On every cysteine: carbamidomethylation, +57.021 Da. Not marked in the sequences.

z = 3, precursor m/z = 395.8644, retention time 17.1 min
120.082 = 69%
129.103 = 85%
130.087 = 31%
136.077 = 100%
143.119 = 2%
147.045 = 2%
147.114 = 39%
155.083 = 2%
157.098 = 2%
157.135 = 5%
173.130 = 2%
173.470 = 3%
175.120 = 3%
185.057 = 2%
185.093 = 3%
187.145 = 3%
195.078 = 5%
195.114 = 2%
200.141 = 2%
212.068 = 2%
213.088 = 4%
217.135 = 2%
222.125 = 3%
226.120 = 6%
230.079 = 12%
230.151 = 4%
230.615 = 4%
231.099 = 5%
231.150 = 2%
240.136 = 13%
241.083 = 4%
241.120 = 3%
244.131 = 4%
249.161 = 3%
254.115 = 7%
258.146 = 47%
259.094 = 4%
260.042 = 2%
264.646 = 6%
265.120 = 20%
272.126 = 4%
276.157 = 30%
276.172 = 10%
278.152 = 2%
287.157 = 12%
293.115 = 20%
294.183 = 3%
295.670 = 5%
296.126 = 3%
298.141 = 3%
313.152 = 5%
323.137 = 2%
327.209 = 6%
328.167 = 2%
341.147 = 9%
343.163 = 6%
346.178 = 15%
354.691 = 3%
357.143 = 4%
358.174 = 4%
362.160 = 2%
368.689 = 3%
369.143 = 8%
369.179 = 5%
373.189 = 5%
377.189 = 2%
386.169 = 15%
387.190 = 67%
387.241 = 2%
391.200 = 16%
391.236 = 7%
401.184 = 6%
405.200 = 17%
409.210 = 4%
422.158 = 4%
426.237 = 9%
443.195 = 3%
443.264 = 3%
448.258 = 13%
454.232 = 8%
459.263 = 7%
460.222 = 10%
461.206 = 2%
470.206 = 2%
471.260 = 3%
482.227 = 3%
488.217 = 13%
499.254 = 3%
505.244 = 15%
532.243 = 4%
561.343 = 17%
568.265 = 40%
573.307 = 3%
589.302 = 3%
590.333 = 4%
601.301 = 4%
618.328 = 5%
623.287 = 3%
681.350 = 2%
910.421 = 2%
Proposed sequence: FKDNLYEEK, probability 99%
Calculated mass: 1184.5714 Da
Explained intensity: 68%
Bond coverage: 7 of 8
Neutral mass: 1184.571 Da
Identified fragments: 147.114 [y1] | 276.157 [y2] | 405.200 [y3] | 568.265 [y4] | 681.350 [y5] | 276.172 [b2] | 391.200 [b3] | 505.244 [b4] | 618.328 [b5] | 129.103 [y1-H2O] | 130.087 [y1-NH3] | 258.146 [y2-H2O] | 387.190 [y3-H2O] | 373.189 [b3-H2O] | 488.217 [b4-NH3] | 601.301 [b5-NH3] | 590.333 [a5] | 230.079 [internal-DN] | 231.099 [internal-EE-CO] | 241.083 [internal-EE-H2O] | 244.131 [internal-KD] | 259.094 [internal-EE] | 265.120 [internal-YE-CO] | 293.115 [internal-YE] | 343.163 [internal-DNL] | 358.174 [internal-KDN] | 422.158 [internal-YEE] | 471.260 [internal-KDNL] | 120.082 [F immonium] | 136.077 [Y immonium]

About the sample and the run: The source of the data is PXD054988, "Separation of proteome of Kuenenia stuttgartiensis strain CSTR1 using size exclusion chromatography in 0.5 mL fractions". Organism of origin: Candidatus Kuenenia stuttgartensis. The sample: run type: fraction series; strain: CSTR1; material: cell extract; extract: size exclusion fraction F3 (0.5 mL); fraction: F3. Peptides were generated by digestion with trypsin. The instrument in this experiment was Orbitrap Fusion; ions were fragmented by HCD.